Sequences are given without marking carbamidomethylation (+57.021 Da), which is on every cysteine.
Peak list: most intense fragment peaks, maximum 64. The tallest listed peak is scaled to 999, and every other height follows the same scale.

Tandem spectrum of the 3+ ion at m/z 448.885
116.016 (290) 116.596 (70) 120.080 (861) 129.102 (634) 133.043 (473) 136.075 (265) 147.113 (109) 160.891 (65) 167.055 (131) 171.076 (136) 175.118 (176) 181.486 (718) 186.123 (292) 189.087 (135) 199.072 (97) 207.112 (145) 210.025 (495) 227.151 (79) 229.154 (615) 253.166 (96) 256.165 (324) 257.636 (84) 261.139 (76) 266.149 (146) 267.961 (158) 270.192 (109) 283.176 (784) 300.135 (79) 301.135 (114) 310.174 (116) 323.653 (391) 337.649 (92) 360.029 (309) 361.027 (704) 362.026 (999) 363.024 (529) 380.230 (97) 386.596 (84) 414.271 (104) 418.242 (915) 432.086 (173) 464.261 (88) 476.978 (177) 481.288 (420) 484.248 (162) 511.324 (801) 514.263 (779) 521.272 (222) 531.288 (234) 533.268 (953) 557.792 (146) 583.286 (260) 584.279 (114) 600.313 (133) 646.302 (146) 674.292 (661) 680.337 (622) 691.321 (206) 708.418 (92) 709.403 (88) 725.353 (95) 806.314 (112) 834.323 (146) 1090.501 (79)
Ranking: {"IREDCCPGKPL": "high"}
Formula: C55H93N17O18S2
Monoisotopic mass: 1343.6326 Da
Share of listed intensity explained: 28%
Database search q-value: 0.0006
Protein: Leucine--tRNA ligase, cytoplasmic (LARS1, Q9P2J5)
Protein positions: 1048-1058
Protein's organism: Homo sapiens
Observed mass: 1343.633 Da
Order not fixed by the main ion series: I1-R2, E3-D4, G8-K9, P10-L11
Peak labels: 511.324: y5 | 283.176: PGK internal | 514.263: b4 | 674.292: b5 | 229.154: y2 | 133.043: Imm-C(cam) | 256.165: y5(2+) | 646.302: a5 | 834.323: b6 | 270.192: b2 | 414.271: y4 | 380.230: PGKP internal | 253.166: b2-NH3 | 337.649: b5(2+) | 257.636: b4(2+)

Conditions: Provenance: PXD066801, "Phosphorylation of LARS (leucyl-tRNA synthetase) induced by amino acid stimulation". The sample under study is from Homo sapiens. The protease here was trypsin. Measured on Orbitrap Eclipse.